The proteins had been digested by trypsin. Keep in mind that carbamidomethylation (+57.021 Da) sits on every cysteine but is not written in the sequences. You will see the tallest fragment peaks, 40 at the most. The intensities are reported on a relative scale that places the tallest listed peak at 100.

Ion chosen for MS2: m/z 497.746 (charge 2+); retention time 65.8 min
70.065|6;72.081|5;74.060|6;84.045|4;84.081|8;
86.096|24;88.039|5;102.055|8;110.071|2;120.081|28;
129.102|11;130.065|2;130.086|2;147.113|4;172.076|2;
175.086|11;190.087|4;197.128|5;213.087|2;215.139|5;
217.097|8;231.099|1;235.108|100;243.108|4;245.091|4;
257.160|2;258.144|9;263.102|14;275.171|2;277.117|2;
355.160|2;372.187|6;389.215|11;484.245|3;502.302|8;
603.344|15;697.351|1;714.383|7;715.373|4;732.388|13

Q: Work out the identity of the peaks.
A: {"74.06": "imm. T", "84.05": "imm. E-H2O", "84.08": "imm. K-NH3", "86.10": "imm. L/I", "88.04": "a1", "102.06": "imm. E", "120.08": "imm. F", "129.10": "y1-H2O", "130.09": "y1-NH3", "147.11": "y1", "197.13": "internal TL-H2O", "213.09": "internal ET-H2O", "215.14": "internal TL", "231.10": "internal ET", "235.11": "a2", "243.11": "internal NQ", "245.09": "b2-H2O", "257.16": "y2-H2O", "258.14": "y2-NH3", "263.10": "b2", "275.17": "y2", "277.12": "internal FE", "372.19": "y3-NH3", "389.22": "y3", "502.30": "y4", "603.34": "y5", "714.38": "y6-H2O", "732.39": "y6"}

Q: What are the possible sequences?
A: DFETLNQK
Probability correct: 99%

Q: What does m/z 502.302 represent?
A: At m/z 502.302 the ion is y4, which denotes the last 4 residues (LNQK), charge 1+.

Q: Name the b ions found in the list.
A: b2.